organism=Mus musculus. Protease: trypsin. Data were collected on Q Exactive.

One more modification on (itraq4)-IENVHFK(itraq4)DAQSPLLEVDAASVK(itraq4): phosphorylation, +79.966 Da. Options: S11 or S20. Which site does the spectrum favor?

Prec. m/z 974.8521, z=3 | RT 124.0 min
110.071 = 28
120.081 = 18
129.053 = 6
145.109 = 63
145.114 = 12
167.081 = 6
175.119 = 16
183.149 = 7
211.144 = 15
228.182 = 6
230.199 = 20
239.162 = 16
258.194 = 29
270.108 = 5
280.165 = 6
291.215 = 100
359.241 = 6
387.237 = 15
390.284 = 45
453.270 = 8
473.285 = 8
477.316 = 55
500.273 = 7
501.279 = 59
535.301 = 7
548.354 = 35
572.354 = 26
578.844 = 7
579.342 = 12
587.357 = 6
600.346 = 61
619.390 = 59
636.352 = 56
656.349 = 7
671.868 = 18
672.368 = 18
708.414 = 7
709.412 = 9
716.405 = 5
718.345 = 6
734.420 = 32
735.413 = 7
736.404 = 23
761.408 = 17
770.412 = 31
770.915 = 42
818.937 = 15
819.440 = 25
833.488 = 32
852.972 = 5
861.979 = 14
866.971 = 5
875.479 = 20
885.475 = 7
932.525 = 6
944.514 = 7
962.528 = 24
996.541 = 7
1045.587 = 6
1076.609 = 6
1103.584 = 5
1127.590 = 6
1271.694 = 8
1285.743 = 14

The ion evidence from y3 at 477.316, y4 at 548.354 and y5 at 619.390 matches a modified S11 and not a modification on S20. The modification lies on S11, hence (itraq4)-IENVHFK(itraq4)DAQS(ph)PLLEVDAASVK(itraq4).

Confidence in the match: very high
Peak identities: 291.22 [y1 +K(itraq4)]; 390.28 [y2 +V]; 477.32 [y3 +S]; 239.16 [y3²⁺]; 548.35 [y4 +A]; 619.39 [y5 +A]; 734.42 [y6 +D]; 833.49 [y7 +V]; 962.53 [y8 +E]; 1285.74 [y11 +PLL]; 258.19 [b1 +(itraq4)-I]; 387.24 [b2 +E]; 501.28 [b3 +N]; 600.35 [b4 +V]; 578.84 [b7²⁺ +HFK(itraq4)]; 1271.69 [b8 +D]; 636.35 [b8²⁺]; 671.87 [b9²⁺ +A]; 716.41 [y6-H2O]; 944.51 [y8-H2O]; 770.41 [b11-H3PO4²⁺]; 818.94 [b12-H3PO4²⁺]; 875.48 [b13-H3PO4²⁺]; 996.54 [b15-H3PO4²⁺]; 1103.58 [b17-H3PO4²⁺]; 230.20 [a1]; 359.24 [a2]; 473.29 [a3]; 572.35 [a4]; 183.15 [PL-CO internal]; 211.14 [PL internal]; 453.27 [PLLE internal]; 535.30 [FK(itraq4)D internal]; 110.07 [immonium H]; 120.08 [immonium F]; 145.11 [tag ion]; 672.37 [b9²⁺ isotope]; 770.92 [b11-H3PO4²⁺ isotope]; 819.44 [b12-H3PO4²⁺ isotope]